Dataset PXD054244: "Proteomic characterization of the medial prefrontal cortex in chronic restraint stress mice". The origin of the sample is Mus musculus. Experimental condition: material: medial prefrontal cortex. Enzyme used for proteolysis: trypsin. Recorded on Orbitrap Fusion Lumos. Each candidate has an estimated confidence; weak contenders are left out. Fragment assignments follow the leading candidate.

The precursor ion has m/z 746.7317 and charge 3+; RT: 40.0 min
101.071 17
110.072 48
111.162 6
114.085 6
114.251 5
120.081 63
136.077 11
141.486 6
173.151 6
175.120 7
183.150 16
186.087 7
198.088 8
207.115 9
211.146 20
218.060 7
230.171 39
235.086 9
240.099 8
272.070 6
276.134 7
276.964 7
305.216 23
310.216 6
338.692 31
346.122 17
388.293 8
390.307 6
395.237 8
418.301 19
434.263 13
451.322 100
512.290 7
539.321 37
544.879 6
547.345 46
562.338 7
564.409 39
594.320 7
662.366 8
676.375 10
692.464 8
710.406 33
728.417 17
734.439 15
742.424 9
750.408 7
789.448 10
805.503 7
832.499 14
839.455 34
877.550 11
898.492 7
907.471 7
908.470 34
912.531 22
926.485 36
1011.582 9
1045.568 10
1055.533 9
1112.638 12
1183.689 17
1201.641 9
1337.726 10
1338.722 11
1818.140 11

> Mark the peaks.
immonium Q (101.071) | immonium F (120.081) | immonium Y (136.077) | GQ internal (186.087) | C[Carbamidomethyl]G internal (218.060) | FQ internal (276.134) | whole tag (305.216) | QC[Carbamidomethyl]G internal (346.122) | a1 (390.307) | b1 (418.301) | y1 (451.322) | b2 (547.345) | y2 (564.409) | y3 (692.464) | b3 (710.406) | b4 (839.455) | y5 (877.550) | a5 (898.492) | b5-H2O (908.470) | b5 (926.485) | b6-H2O (1055.533)

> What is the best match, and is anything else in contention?
1. [TMTpro]-LEYESFQC[Carbamidomethyl]GQQIK[TMTpro] [99%]

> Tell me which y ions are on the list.
y1, y2, y3 and y5.

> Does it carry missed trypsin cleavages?
It has none.